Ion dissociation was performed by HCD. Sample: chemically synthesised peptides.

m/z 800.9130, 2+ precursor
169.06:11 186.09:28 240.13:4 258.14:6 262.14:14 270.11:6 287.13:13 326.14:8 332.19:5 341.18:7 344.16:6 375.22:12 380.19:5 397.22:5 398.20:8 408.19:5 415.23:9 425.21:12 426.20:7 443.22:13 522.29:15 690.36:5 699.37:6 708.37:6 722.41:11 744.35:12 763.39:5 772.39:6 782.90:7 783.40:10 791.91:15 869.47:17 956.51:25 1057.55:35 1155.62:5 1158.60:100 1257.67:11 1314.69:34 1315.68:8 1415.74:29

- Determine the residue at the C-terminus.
  Lysine, i.e. K.

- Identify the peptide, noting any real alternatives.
  GQTGVTTSFSLFIDK, confident, 99%

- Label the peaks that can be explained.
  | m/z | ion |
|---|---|
| 169.06 | b2-NH3 |
| 186.09 | b2 |
| 240.13 | internal TGV-H2O |
| 258.14 | internal TGV |
| 262.14 | y2 |
| 270.11 | b3-NH3 |
| 287.13 | b3 |
| 326.14 | b4-H2O |
| 344.16 | b4 |
| 375.22 | y3 |
| 415.23 | a5 |
| 425.21 | b5-H2O |
| 426.20 | b5-NH3 |
| 443.22 | b5 |
| 522.29 | y4 |
| 699.37 | y13-H2O++ |
| 708.37 | y13++ |
| 722.41 | y6 |
| 791.91 | precursor-H2O++ |
| 869.47 | y7 |
| 956.51 | y8 |
| 1057.55 | y9 |
| 1158.60 | y10 |
| 1257.67 | y11 |
| 1314.69 | y12 |
| 1415.74 | y13 |